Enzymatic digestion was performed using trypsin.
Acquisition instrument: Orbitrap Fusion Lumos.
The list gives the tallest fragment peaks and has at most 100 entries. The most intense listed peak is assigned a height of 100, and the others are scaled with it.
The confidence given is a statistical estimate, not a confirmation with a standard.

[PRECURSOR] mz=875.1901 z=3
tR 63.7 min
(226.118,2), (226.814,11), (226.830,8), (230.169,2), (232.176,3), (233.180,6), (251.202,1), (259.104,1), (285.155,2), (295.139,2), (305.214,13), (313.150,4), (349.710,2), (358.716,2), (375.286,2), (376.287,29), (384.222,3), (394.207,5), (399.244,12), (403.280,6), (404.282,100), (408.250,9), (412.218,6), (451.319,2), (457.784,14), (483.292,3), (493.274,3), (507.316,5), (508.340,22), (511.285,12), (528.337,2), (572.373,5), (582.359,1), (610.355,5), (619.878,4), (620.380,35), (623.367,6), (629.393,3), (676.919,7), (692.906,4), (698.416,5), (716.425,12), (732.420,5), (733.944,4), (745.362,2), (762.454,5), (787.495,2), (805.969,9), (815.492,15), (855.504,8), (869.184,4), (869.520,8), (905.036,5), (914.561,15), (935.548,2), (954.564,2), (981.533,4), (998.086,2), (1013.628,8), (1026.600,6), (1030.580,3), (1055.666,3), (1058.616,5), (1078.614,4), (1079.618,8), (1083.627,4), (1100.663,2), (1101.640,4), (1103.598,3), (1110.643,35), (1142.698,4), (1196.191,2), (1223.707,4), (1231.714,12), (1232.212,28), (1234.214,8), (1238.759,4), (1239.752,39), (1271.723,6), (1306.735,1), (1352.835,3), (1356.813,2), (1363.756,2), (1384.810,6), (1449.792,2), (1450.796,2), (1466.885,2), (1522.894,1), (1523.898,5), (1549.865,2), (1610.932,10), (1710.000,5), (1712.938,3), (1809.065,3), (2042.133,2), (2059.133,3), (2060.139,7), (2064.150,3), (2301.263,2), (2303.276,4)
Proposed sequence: [TMTpro]-VPAGSVVVSGNLPSK[TMTpro]DGK[TMTpro]
Est. probability: 0.99
Runners-up: nothing close
Mods: a TMTpro tag on the N-terminus, a TMTpro tag on K15 and a TMTpro tag on K18
Precursor mass error: -1.6 ppm
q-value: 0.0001
Annotated peaks:
451.32 → y1
508.34 → y2
623.37 → y3
1055.67 → y4
528.34 → y4++
1142.70 → y5
1239.75 → y6
620.38 → y6++
1352.84 → y7
676.92 → y7++
1466.89 → y8
733.94 → y8++
1523.90 → y9
762.45 → y9++
1610.93 → y10
805.97 → y10++
1710.00 → y11
855.50 → y11++
1809.07 → y12
905.04 → y12++
954.56 → y13++
998.09 → y14++
1026.60 → y15++
1110.64 → y17++
404.28 → b1
572.37 → b3
629.39 → b4
716.43 → b5
815.49 → b6
914.56 → b7
1013.63 → b8
1100.66 → b9
1271.72 → b11
1384.81 → b12
1058.62 → b16++
1101.64 → y17-H2O++
698.42 → b5-H2O
1078.61 → b17-NH3++
376.29 → a1
787.50 → a6
1356.81 → a12
869.18 → p-H2O+++
869.52 → p-NH3+++
226.12 → int PAG
259.10 → int SGN
285.16 → int GNL
313.15 → int PAGS
412.22 → int NLPS
511.29 → int PAGSVV
732.42 → int PSK[TMTpro]D
305.21 → tag ion